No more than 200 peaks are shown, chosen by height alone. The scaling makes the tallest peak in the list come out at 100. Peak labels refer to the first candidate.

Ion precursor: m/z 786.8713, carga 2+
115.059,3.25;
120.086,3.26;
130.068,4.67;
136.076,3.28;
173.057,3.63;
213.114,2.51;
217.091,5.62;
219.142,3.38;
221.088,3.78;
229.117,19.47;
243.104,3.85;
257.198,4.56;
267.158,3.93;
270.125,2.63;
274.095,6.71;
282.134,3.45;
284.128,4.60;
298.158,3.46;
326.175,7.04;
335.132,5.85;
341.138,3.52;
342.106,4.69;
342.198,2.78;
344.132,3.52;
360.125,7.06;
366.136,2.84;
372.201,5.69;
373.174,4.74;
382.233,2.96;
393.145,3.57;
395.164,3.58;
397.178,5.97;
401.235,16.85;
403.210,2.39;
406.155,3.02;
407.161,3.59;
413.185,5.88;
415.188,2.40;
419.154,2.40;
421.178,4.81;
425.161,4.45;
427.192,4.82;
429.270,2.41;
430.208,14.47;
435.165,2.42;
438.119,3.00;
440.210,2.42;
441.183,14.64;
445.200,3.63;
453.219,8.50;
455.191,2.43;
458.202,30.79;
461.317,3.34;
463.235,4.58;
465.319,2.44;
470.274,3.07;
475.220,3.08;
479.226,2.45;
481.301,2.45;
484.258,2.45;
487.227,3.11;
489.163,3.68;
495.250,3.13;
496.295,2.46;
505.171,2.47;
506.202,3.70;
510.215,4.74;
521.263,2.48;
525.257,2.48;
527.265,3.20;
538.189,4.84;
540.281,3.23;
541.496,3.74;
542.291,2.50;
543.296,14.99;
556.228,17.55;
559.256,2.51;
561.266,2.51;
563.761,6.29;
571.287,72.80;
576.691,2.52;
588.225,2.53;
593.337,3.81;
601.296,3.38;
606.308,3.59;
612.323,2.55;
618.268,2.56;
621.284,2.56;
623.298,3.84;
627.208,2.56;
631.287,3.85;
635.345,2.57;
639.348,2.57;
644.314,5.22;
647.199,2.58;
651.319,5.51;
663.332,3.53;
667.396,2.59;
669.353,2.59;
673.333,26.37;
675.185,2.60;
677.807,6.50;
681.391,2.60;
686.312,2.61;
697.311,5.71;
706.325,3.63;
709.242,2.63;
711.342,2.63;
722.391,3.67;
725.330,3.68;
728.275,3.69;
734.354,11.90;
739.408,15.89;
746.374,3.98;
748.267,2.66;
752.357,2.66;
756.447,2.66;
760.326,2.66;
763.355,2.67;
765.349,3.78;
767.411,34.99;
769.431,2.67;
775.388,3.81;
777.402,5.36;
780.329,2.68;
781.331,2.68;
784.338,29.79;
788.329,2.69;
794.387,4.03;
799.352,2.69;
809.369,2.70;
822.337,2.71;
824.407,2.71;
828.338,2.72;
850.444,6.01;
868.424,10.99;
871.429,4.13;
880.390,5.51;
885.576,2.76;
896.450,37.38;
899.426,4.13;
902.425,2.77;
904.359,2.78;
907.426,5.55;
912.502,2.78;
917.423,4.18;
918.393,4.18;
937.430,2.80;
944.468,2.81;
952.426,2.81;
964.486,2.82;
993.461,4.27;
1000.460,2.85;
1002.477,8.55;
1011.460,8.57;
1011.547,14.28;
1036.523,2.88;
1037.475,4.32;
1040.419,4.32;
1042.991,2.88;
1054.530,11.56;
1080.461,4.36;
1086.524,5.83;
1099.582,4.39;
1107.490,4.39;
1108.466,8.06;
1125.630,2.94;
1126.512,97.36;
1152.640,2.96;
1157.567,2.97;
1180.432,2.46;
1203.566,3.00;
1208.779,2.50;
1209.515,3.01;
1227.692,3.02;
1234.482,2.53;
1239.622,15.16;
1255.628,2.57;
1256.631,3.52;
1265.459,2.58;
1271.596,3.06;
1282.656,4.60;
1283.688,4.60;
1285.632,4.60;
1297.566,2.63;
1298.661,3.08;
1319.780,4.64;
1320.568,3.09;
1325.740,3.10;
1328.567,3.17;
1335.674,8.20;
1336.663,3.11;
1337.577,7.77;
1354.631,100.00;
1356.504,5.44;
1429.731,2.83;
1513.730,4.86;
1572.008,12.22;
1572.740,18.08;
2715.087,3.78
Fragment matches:
219.142 y2 +LS
1002.477 y9
458.202 b4
571.287 b5 +L
767.411 b7 +PV
896.450 b8 +E
1011.460 b9 +D
1126.512 b10 +D
563.761 b10^2
1239.622 b11 +I
1354.631 b12 +D
677.807 b12^2
734.354 b13^2 +L
441.183 b4-NH3
651.319 b6-NH3
440.210 b8-NH3^2
993.461 b9-H2O
1337.577 b12-NH3
430.208 a4
543.296 a5
739.408 a7
1572.740 p
173.057 int(DG)
229.117 int(VE)
326.175 int(PVE)
415.188 int(DGEL)
556.228 int(PVEDD)
Match: RDGELPVEDDIDLS
Estimated confidence: probable, 90%
Modified residues: none
Elemental formula: C65H105N17O28
Calculated monoisotopic mass: 1571.7315 Da
Error: -2.2 ppm
Intensity explained: 45%
Bonds covered: 9 of 13
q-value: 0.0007
Protein match: Protein disulfide-isomerase A6 (PDIA6, Q15084)
Order not shown by the fragments: R1-E4, P6-V7

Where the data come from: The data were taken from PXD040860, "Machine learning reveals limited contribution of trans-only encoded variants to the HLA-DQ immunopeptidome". This sample is of Homo sapiens origin. Experimental condition: run type: fraction series; strain: IHW09063; material: HLA-homozygous B lymphoblastoid cells; medium: RPMI with 15% fetal bovine serum and sodium pyruvate; extract: HLA-DQ-bound peptides (SPVL3 antibody affinity eluate); fraction: RP-HPLC fraction 21. The peptides went into the measurement without being digested by a protease. Source instrument: TripleTOF 5600.